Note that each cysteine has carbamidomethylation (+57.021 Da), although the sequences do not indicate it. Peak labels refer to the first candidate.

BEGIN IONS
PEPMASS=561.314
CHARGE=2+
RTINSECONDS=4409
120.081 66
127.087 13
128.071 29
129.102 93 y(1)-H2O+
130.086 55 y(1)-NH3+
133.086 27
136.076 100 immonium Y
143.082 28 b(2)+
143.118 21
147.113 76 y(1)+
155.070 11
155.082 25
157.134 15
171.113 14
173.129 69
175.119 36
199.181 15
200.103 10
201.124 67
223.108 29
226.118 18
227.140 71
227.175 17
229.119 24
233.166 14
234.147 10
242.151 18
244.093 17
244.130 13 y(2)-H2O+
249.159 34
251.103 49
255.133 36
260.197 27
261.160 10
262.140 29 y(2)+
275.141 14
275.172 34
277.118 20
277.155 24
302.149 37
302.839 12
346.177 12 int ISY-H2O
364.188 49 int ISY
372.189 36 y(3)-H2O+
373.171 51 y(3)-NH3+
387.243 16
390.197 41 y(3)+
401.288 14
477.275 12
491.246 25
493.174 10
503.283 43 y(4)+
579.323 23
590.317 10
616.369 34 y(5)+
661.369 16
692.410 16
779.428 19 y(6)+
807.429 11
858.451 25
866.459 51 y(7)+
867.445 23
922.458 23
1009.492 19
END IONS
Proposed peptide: AAISYLLQDK 99%
Modified residues: none
Calculated mass: 1120.6128 Da
Matched intensity: 38%
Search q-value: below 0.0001
Precursor neutral mass: 1120.613 Da

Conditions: The study covers Candida albicans and Proteus mirabilis HI4320. The study asks why coinfection of enterocytes with Candida albicans and Proteus mirabilis causes more host cell damage than either microbe alone. For proteomics, P. mirabilis was grown in plain cell culture medium (KBM) or in Candida-conditioned KBM (CCM) for 5 h. Bacterial pellets (proteome) and supernatants (secretome) were analysed to compare hemolysin HpmA abundance. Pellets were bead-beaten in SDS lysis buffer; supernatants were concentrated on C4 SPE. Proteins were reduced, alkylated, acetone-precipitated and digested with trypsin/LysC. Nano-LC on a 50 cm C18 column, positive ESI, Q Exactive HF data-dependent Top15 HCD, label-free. The sample: strain: HI4320; medium: KBM cell culture medium; treatment: none (unconditioned medium); time: 5 h. Digestion of the proteins employed trypsin. What were the spectra measured on? Q Exactive HF.